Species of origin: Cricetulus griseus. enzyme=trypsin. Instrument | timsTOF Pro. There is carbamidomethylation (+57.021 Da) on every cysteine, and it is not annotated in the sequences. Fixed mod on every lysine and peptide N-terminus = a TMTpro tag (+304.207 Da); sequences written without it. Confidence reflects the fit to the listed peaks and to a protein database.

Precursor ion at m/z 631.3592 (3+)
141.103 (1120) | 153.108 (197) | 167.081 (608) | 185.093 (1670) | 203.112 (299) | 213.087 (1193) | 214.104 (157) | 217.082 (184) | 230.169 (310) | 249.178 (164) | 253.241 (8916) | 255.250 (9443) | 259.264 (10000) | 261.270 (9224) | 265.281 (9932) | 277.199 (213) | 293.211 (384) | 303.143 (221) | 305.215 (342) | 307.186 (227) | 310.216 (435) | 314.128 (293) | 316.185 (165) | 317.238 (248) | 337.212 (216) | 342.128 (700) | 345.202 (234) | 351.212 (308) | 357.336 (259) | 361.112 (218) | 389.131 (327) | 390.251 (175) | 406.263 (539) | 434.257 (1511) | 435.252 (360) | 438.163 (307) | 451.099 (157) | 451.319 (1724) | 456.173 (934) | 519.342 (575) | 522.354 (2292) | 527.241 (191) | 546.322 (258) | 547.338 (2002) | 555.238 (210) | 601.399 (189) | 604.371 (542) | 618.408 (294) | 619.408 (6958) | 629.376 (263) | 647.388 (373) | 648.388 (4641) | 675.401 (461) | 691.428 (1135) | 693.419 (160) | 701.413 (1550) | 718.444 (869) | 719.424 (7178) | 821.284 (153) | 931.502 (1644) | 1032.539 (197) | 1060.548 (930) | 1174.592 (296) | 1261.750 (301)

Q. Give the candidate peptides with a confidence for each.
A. ELTAPDENVPAK (confidence 99%)

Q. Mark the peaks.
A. intact tag (305.22); internal PDE (342.13); a1 (406.26); b1 (434.26); y1 (451.32); internal PDEN (456.17); a2 (519.34); y2 (522.35); b2 (547.34); internal PDENV (555.24); y3-H2O (601.40); y3 (619.41); b3 (648.39); a4 (691.43); b4-H2O (701.41); b4 (719.42); b6 (931.50); b7 (1060.55); b8 (1174.59)

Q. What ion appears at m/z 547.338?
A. That's b2 at m/z 547.338, in other words the first 2 residues (EL), charge 1+.

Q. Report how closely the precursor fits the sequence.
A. Expected m/z 631.3589; deviation +0.5 ppm.